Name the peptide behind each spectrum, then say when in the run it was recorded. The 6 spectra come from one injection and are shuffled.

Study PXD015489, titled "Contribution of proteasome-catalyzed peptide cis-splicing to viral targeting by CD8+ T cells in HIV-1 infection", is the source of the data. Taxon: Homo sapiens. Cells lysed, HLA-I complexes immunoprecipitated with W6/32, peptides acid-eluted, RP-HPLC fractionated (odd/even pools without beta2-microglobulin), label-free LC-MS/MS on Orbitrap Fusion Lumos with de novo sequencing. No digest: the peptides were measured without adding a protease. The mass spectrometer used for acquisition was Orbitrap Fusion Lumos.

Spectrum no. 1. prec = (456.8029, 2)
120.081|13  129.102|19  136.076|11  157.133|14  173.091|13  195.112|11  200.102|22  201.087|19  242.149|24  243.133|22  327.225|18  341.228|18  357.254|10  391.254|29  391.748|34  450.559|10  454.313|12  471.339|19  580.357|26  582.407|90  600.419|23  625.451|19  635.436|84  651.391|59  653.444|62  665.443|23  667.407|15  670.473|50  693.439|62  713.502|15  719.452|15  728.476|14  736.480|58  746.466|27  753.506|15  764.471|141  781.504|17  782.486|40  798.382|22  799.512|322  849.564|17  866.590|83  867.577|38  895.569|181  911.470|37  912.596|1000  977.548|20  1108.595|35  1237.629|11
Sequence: IARLKAQL
Match probability: 0.99
Close rivals: none
Labelled peaks:
728.476,y6
799.512,y7
341.228,b3
454.313,b4
582.407,b5
653.444,b6
327.225,b6++
781.504,b7
391.254,b7++
242.149,y2-H2O
243.133,y2-NH3
782.486,y7-NH3
391.748,y7-NH3++
635.436,b6-H2O
764.471,b7-NH3
157.133,a2
625.451,a6
753.506,a7
912.596,precursor
Recorded at 30.5 min

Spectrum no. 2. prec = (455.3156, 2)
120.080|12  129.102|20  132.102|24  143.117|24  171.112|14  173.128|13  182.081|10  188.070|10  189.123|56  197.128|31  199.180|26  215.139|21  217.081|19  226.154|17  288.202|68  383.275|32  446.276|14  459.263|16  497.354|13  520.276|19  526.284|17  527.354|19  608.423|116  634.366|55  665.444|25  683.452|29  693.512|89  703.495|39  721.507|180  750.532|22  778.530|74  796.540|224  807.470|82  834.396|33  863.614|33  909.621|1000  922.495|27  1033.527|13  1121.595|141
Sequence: ILRPKIGL
Match probability: 0.99
Close rivals: none
Labelled peaks:
132.102,y1
189.123,y2
527.354,y5
683.452,y6
796.540,y7
383.275,b3
608.423,b5
721.507,b6
778.530,b7
171.112,y2-H2O
703.495,b6-H2O
199.180,a2
693.512,a6
750.532,a7
909.621,precursor
Recorded at 38.6 min

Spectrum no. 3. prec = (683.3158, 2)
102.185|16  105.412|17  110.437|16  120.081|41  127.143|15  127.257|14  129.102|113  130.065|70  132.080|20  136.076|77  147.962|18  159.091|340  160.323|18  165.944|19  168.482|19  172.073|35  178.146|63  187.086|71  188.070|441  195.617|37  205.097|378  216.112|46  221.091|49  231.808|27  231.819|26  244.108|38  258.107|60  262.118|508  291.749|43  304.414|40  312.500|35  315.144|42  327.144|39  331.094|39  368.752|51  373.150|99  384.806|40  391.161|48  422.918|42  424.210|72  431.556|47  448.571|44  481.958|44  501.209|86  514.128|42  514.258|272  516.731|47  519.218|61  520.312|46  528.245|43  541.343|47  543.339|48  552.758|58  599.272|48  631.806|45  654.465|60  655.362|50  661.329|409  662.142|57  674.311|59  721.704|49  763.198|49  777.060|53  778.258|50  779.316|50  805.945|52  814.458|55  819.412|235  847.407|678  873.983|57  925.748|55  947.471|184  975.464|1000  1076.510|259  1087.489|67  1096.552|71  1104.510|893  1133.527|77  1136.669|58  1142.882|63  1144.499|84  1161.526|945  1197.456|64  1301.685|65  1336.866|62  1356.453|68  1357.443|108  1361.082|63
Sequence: RELDFWQEGW
Match probability: 0.99
Close rivals: none
Labelled peaks:
205.097,y1
262.118,y2
391.161,y3
519.218,y4
514.258,b4
661.329,b5
847.407,b6
424.210,b6++
975.464,b7
1104.510,b8
552.758,b8++
1161.526,b9
187.086,y1-H2O
244.108,y2-H2O
373.150,y3-H2O
501.209,y4-H2O
1087.489,b8-NH3
1144.499,b9-NH3
819.412,a6
947.471,a7
1076.510,a8
1133.527,a9
674.311,precursor-H2O++
258.107,internal-QE
315.144,internal-WQ
120.081,immonium F
159.091,immonium W
Recorded at 73.7 min

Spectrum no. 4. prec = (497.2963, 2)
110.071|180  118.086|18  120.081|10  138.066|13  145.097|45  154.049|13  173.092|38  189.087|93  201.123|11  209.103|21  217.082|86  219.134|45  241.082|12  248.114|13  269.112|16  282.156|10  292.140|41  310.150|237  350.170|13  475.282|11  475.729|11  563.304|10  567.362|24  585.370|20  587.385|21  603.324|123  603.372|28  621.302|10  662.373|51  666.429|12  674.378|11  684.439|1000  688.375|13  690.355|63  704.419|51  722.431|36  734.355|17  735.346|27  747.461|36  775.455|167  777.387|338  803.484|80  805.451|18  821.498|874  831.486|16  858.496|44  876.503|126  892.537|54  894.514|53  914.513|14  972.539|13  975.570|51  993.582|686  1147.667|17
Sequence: TAHPRVLTV
Match probability: 0.99
Close rivals: none
Labelled peaks:
118.086,y1
219.134,y2
587.385,y5
684.439,y6
821.498,y7
892.537,y8
173.092,b2
310.150,b3
563.304,b5
282.156,b5++
662.373,b6
775.455,b7
876.503,b8
201.123,y2-H2O
666.429,y6-H2O
803.484,y7-H2O
292.140,b3-H2O
858.496,b8-H2O
145.097,a2
747.461,a7
993.582,precursor
209.103,internal-AH
567.362,internal-PRVLT
110.071,immonium H
Probable co-eluting peptide: SESSPRPSF (2+), giving b2 217.082, y3 350.170, y5 603.324, y6 690.355, y7 777.387
Recorded at 30.1 min

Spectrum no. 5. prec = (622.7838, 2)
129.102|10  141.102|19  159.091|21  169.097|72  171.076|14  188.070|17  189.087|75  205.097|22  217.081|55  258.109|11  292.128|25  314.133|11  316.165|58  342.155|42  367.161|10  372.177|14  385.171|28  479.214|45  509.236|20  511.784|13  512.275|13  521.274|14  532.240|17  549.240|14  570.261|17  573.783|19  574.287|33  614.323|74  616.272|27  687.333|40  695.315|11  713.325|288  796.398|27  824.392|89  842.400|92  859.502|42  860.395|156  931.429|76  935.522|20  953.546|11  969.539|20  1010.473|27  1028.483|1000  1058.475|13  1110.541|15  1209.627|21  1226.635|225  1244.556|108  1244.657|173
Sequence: SEPAFPHHHW
Match probability: 0.99
Close rivals: none
Labelled peaks:
205.097,y1
342.155,y2
479.214,y3
616.272,y4
713.325,y5
860.395,y6
931.429,y7
1028.483,y8
217.081,b2
314.133,b3
385.171,b4
532.240,b5
570.261,y9-H2O++
367.161,b4-H2O
189.087,a2
1244.556,precursor
141.102,internal-PA-CO
169.097,internal-PA
316.165,internal-PAF
372.177,internal-PHH
509.236,internal-PHHH
687.333,internal-PAFPHH
159.091,immonium W
Recorded at 30.0 min

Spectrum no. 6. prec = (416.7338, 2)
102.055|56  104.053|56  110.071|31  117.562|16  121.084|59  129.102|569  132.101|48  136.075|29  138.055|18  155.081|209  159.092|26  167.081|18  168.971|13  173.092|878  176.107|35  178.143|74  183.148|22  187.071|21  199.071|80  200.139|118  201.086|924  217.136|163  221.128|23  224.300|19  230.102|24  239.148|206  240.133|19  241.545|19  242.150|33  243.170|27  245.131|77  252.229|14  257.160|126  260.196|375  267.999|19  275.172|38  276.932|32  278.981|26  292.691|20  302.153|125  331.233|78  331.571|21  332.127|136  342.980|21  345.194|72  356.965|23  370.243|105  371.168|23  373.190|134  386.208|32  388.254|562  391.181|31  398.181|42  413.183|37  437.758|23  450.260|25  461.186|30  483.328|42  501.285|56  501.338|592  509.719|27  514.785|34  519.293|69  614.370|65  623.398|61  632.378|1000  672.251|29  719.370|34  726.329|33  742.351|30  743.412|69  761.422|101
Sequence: AEMLGAKI
Match probability: 0.95
Close rivals: none
Labelled peaks:
132.101,y1
260.196,y2
331.233,y3
388.254,y4
501.338,y5
632.378,y6
761.422,y7
201.086,b2
332.127,b3
243.170,y2-NH3
370.243,y4-H2O
743.412,y7-H2O
173.092,a2
200.139,internal-AK
217.136,internal-ML-CO
242.150,internal-LGA
245.131,internal-ML
257.160,internal-GAK
302.153,internal-MLG
373.190,internal-MLGA
102.055,immonium E
104.053,immonium M
Recorded at 40.5 min